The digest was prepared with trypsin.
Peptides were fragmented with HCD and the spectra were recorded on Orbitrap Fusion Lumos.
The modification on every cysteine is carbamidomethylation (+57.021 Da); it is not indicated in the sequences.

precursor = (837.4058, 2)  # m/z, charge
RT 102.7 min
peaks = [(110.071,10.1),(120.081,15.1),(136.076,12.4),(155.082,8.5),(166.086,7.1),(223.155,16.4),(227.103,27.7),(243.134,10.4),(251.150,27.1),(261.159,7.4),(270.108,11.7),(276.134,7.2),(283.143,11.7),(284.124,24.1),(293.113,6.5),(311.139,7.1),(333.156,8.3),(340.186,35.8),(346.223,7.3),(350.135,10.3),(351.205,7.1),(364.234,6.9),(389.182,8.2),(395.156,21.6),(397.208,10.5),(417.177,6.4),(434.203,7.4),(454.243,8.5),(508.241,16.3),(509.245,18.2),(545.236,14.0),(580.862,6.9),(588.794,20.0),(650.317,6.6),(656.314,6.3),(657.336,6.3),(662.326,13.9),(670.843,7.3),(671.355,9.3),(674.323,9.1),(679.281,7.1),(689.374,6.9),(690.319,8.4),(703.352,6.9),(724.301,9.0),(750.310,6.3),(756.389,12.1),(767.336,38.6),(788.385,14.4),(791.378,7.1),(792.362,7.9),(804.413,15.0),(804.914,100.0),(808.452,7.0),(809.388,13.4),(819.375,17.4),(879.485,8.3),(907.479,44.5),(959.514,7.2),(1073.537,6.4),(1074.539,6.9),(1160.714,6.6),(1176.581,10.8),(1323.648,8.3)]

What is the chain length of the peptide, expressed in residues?
Number of residues: 15.

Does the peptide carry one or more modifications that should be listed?
No, none to report.

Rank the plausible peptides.
HLISTHFAPGDFQGF [0.99]

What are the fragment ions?
H immonium 110.071
F immonium 120.081
y(1) 166.086
a(2) 223.155
b(2) 251.150
PGD internal 270.108
y(3)-H2O 333.156
b(3)-H2O 346.223
b(3) 364.234
PGDF internal 417.177
b(8)++ 454.243
PGDFQ internal 545.236
b(11)++ 588.794
b(12)++ 662.326
b(6) 689.374
y(7)-NH3 750.310
y(7) 767.336
a(8) 879.485
b(8) 907.479
b(11) 1176.581
b(12) 1323.648

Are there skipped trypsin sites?
None were missed.